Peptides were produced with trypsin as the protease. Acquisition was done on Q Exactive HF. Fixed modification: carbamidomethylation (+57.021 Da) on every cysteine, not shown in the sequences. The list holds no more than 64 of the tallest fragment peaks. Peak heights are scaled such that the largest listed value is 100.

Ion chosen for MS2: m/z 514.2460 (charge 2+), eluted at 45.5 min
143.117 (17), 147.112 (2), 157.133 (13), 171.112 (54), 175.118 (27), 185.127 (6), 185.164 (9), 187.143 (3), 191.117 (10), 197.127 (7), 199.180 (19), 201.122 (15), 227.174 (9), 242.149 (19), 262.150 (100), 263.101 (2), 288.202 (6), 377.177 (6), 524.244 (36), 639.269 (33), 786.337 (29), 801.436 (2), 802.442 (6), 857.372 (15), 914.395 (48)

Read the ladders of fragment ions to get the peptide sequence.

The precursor m/z of 514.2460 at charge 2+ translates to a neutral mass of 1026.477 Da.

Here is the y series, read from the C-terminus and starting from water plus a proton (19.018):
y1 175.118: +156.100 = R
y2 262.150: +87.032 = S
y3 377.177: +115.027 = possibly D
y4 524.244: +147.067 = F
y5 639.269: +115.025 = D
y6 786.337: +147.068 = F
y7 857.372: +71.035 = A
y8 914.395: +57.023 = G
Gap between the last y ion and the whole peptide (MH+): 113.09 = L/I

b series from the N-terminal end, starting value H+ (1.007):
b2 171.112: +170.105 = maybe A + V, or G + L/I; order not shown
b3 242.149: +71.037 = A

The steps fix LGAFDF[115.027 Da]SR, where a mass stands for residues that they leave open. L is written for L/I.

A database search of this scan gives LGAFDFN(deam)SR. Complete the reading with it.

115.027: N(deam), 115.027 by calculation
Peptide mass: 1026.477 Da (calculated).

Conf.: 0.99
What each peak is: 175.118 -> y1; 262.150 -> y2; 377.177 -> y3; 524.244 -> y4; 639.269 -> y5; 786.337 -> y6; 857.372 -> y7; 914.395 -> y8; 171.112 -> b2; 242.149 -> b3; 143.117 -> a2; 263.101 -> int FD